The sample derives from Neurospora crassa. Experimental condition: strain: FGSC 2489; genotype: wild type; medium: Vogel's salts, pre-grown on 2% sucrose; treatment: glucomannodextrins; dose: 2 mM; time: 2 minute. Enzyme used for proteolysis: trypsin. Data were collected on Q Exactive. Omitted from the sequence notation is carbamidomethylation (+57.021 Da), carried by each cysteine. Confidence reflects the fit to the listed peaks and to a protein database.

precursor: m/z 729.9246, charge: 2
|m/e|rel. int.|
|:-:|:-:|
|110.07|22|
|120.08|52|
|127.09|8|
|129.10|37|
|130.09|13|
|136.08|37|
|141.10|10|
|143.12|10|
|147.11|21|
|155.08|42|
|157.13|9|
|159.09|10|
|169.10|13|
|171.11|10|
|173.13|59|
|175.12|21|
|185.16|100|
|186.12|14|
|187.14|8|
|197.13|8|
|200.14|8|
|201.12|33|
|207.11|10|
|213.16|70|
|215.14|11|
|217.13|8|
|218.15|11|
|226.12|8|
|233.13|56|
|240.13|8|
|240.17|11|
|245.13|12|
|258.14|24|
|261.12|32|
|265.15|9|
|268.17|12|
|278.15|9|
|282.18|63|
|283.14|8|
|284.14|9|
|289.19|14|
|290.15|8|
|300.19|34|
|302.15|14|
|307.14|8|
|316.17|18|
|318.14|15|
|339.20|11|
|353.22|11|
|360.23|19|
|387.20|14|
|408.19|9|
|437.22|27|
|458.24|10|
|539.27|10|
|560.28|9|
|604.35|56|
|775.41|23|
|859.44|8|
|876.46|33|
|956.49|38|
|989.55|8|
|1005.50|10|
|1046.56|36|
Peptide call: VLSIGLTGNPFAAAK - highly likely, 90%
PTMs: none
Formula: C67H111N17O19
Calculated mass: 1457.8242 Da
Precursor mass error: +7.1 ppm
Source protein: Non-repetitive nucleoporin (NCU04463, Q7RYE4)
Residues: 560-574
Residues the ladder does not order: V1-L2, G8-N9, P10-F11
Peak identities:
147.11  y1
218.15  y2
289.19  y3
360.23  y4
604.35  y6
775.41  y8
876.46  y9
989.55  y10
1046.56  y11
213.16  b2
300.19  b3
129.10  y1-18
130.09  y1-17
200.14  y2-18
201.12  y2-17
859.44  y9-17
282.18  b3-18
185.16  a2
143.12  internal IG-28
171.11  internal IG
187.14  internal LT-28
197.13  internal LT-18
215.14  internal LT
217.13  internal PF-28
240.13  internal SIG-18
245.13  internal PF
258.14  internal SIG
290.15  internal FAA
316.17  internal PFA
387.20  internal PFAA
458.24  internal PFAAA
120.08  Imm-F